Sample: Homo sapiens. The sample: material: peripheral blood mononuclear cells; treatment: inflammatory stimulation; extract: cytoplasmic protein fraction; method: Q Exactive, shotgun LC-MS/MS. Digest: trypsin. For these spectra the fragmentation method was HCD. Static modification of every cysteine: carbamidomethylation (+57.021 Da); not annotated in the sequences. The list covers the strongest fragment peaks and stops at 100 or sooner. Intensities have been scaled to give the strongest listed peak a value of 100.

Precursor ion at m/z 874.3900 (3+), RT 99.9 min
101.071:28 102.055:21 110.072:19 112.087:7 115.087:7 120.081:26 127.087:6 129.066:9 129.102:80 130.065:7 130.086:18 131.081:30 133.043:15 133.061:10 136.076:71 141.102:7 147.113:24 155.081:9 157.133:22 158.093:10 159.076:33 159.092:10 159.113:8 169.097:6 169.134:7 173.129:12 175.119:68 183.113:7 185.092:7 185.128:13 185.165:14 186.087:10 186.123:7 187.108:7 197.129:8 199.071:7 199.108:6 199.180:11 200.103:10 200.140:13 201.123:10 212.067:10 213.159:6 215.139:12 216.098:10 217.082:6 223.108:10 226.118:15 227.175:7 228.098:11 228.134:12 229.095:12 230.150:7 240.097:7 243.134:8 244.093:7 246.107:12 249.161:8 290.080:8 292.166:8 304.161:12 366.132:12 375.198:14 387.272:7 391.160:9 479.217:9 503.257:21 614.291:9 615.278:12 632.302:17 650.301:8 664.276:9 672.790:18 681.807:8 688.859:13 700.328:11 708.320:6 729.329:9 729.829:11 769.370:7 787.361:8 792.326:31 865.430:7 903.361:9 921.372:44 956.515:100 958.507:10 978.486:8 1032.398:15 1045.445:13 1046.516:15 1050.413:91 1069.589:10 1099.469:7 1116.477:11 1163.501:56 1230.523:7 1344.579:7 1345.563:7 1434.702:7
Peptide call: SASYKYSEEANNLIEECEQAER as its M+1 isotope
Certainty: strong
Modifications: only the fixed ones
Explained intensity: 56%
Backbone bonds with an ion: 17 of 21
Protein's organism: Homo sapiens
Observed mass: 2620.148 Da (M+1 peak)
Fragment matches:
1050.413	y(8)
136.076	imm. Y
175.119	y(1)
1163.501	y(9)
921.372	y(7)
159.076	b(2)
792.326	y(6)
131.081	a(2)
101.071	imm. Q
503.257	y(4)
102.055	imm. E
672.790	b(12)²⁺
632.302	y(5)
133.043	imm. C(cam)
1032.398	y(8)-H2O
375.198	y(3)
200.140	internal-NL-CO
1045.445	b(9)
228.134	internal-NL
229.095	internal-NN
215.139	internal-IE-CO
304.161	y(2)
615.278	y(5)-NH3
246.107	b(3)
700.328	b(6)
228.098	b(3)-H2O
1116.477	b(10)
199.180	internal-LI-CO
729.829	b(13)²⁺ M+1
158.093	y(1)-NH3
186.087	internal-AN
200.103	internal-QA
903.361	y(7)-H2O
664.276	b(12)-NH3²⁺
391.160	b(4)-H2O
729.329	b(13)²⁺
614.291	y(5)-H2O
292.166	internal-YK
787.361	b(7)
290.080	internal-EC
243.134	internal-IE
1230.523	b(11)
199.071	internal-SE-H2O
227.175	internal-LI
1099.469	b(10)-NH3
112.087	imm. R-NH3
1344.579	b(12)
217.082	internal-SE